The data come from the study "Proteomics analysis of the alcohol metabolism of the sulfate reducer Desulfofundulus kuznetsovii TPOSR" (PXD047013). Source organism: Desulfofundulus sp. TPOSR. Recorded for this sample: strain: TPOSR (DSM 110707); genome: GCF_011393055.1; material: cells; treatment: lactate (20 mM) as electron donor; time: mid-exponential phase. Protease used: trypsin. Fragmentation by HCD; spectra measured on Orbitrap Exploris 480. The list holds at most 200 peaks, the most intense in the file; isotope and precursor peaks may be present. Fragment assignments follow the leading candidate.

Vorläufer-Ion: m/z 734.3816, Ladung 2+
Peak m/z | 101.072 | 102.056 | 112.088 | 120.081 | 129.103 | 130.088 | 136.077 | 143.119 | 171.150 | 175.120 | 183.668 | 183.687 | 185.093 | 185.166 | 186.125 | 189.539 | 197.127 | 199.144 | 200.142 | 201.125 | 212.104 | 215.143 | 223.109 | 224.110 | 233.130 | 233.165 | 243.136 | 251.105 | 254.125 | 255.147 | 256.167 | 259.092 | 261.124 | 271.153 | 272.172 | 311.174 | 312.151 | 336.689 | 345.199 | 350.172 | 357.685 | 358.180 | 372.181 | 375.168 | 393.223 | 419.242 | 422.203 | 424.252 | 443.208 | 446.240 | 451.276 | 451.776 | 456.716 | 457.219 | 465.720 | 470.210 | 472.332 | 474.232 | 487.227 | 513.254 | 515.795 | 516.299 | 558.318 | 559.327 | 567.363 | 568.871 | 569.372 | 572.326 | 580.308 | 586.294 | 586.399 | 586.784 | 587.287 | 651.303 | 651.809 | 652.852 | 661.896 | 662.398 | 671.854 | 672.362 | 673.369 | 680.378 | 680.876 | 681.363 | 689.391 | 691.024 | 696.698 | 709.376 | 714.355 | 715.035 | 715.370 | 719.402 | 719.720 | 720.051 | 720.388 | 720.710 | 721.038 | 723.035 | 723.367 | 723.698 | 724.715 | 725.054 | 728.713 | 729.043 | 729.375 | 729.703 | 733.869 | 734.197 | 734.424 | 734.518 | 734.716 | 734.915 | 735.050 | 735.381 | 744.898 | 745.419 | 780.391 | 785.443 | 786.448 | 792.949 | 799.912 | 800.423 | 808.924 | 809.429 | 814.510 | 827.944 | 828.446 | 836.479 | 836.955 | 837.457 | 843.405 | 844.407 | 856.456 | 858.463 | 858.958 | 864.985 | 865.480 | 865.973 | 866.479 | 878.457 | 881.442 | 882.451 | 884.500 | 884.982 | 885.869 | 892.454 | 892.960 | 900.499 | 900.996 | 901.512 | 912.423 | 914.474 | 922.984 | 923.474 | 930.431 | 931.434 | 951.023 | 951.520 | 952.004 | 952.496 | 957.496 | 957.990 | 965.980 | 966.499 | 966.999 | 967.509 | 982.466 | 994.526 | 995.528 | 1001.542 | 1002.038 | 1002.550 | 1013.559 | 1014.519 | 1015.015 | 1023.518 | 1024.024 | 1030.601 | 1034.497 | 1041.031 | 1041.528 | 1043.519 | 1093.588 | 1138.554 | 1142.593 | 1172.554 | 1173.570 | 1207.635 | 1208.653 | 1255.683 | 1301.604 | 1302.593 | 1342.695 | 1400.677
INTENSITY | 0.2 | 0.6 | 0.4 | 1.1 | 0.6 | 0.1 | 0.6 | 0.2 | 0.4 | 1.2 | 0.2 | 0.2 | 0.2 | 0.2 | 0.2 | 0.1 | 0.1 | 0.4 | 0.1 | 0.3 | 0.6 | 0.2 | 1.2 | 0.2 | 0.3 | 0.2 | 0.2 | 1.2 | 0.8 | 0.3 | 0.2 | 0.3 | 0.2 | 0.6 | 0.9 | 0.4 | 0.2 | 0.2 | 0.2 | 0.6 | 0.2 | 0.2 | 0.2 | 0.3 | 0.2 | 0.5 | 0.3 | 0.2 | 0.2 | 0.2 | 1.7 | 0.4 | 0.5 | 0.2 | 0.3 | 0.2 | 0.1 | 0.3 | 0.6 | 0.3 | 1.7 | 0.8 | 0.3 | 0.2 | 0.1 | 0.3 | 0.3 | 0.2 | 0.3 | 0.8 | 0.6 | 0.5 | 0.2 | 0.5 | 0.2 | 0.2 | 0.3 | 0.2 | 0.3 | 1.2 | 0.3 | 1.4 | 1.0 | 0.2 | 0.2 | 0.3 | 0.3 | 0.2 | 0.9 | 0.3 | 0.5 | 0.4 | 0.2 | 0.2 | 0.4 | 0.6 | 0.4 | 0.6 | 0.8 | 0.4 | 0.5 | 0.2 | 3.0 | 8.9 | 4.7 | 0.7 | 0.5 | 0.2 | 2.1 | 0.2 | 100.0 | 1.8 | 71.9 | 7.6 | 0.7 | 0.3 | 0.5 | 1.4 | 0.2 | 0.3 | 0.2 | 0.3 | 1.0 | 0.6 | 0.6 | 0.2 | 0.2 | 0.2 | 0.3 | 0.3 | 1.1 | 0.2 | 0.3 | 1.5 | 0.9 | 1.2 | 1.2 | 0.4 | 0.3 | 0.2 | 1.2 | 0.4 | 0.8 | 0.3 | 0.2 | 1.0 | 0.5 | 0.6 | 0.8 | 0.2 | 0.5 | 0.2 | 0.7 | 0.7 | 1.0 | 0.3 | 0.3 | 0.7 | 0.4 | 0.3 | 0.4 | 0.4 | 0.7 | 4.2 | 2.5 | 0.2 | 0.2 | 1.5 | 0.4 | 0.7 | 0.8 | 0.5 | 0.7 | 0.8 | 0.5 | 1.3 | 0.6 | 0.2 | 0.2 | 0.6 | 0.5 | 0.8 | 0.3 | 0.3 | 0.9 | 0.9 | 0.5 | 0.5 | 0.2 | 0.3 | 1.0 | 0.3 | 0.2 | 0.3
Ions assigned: y1 +R (175.120) | y6 (780.391) | y7 +T (881.442) | y8 +L (994.526) | y9 +V (1093.588) | y10 +N (1207.635) | y11++ +P (652.852) | b2 +YP (261.124) | b3 +N (375.168) | b4 +V (474.232) | a2 (233.130) | a4 (446.240) | immonium E (102.056) | immonium R-NH3 (112.088) | immonium F (120.081) | immonium Y (136.077) | y7 13C (882.451) | y8 13C (995.528)
Best candidate: YPNVLTSLEFER (confidence 90%)
Modifications: none
Precursor error: +5.5 ppm
Intensity explained: 4%
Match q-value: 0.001
Source protein: Heterodisulfide reductase subunit A (SAMN02745219_00967, A0A1M6DM15)
Residues the ladder does not order: S7-E11
Probable second peptide in the scan: NRSEVQESLEEVLNRFPR (3+, m/z 734.72): b2 (271.153) | y2 (272.172) | y3 (419.242) | b4 (487.227) | b5 (586.294) | y5 (689.391) | b6 (714.355) | b8 (930.431) | b9 (1043.519) | b10 (1172.554) | b11 (1301.604) | b12 (1400.677)